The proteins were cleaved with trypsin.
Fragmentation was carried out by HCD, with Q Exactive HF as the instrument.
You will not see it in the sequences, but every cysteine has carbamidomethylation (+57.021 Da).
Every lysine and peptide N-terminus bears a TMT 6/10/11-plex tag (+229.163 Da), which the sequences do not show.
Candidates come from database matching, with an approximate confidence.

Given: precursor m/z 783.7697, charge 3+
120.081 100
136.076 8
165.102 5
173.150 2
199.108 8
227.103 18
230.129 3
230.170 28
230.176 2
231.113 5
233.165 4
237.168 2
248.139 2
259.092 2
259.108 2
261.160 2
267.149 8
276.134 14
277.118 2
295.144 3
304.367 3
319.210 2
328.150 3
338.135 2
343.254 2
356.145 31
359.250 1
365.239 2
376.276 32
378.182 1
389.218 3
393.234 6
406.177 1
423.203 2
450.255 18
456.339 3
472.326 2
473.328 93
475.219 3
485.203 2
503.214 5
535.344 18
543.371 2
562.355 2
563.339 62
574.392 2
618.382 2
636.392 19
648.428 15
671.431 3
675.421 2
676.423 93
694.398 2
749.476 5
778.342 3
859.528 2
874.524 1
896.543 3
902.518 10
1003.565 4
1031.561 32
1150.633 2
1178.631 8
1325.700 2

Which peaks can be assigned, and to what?
120.081  imm(F)
136.076  imm(Y)
199.108  PE-CO internal
227.103  PE internal
230.170  cleaved tag
233.165  FL-CO internal
237.168  y2++
248.139  FQ-CO internal
259.092  EE internal
259.108  EF-H2O internal
261.160  FL internal
267.149  FF-CO internal
276.134  FQ internal
277.118  EF internal
295.144  FF internal
338.135  PEE-H2O internal
356.145  PEE internal
359.250  y1-NH3
365.239  a1
376.276  y1
389.218  QFL internal
393.234  b1
423.203  FFQ internal
450.255  b2
473.328  y2
503.214  PEEF internal
535.344  a3
563.339  b3
618.382  y3-H2O
636.392  y3
648.428  a4
676.423  b4
749.476  y4
778.342  PEEFFQ internal
874.524  a6
896.543  y5
902.518  b6
1003.565  a7
1031.561  b7
1150.633  a8
1178.631  b8
1325.700  b9

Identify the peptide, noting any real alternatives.
YGLIPEEFFQFLYPK
Match probability: 99%
Next best: n/a

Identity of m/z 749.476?
The annotation at m/z 749.476 is y4, which stands for the last 4 residues (LYPK), charge 1+.